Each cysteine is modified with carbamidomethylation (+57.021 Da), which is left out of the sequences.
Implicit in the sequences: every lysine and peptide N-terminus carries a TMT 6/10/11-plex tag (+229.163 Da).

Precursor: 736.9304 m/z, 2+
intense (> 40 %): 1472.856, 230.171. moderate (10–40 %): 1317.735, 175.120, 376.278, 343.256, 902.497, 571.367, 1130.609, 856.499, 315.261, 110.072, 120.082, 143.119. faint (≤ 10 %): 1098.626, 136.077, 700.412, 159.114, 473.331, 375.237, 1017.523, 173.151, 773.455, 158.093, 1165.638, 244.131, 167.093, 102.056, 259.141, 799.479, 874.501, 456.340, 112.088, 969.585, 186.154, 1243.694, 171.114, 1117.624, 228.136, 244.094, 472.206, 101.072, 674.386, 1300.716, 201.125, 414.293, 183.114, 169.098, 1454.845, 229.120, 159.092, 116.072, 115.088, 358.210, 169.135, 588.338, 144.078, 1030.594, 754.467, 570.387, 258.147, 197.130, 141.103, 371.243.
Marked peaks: 175.120 y1+, 375.237 y3+, 674.386 y6+, 773.455 y7+, 902.497 y8+, 1017.523 y9+, 1130.609 y10+, 343.256 b1+, 456.340 b2+, 571.367 b3+, 700.412 b4+, 799.479 b5+, 856.499 b6+, 969.585 b7+, 1098.626 b8+, 158.093 y1-NH3+, 259.141 y2-NH3+, 358.210 y3-NH3+, 315.261 a1+, 1472.856 prec+, 102.056 imm E, 112.088 imm R-NH3, 230.171 intact tag
Candidates, best first:
* LIDEVGLEVTR	99%
Modifications: only the fixed ones
Calculated monoisotopic mass: 1471.8449 Da
Mass error: +0.9 ppm
Matched intensity: 60%
Cleavages seen: 9 of 10
Protein match: Methylglyoxal synthase (mgsA, Q0KD43)
Location: 44-54
Precursor neutral mass: 1471.846 Da
Residues the ladder does not order: V9-T10

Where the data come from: The sample is from Cupriavidus necator H16. Cells lysed in urea or heated over a 30–100 °C gradient then lysed; tryptic digestion, TMT-10plex labelling for thermal profiling; nano-LC C18, 300 min gradient; Q Exactive positive mode, top-12 DDA HCD; MaxQuant search. Sample conditions: strain: H16; material: cells. Protease used: trypsin. These spectra were measured on Q Exactive. Fragment m/z values are singly charged equivalents where a charge could be assigned, and as recorded otherwise.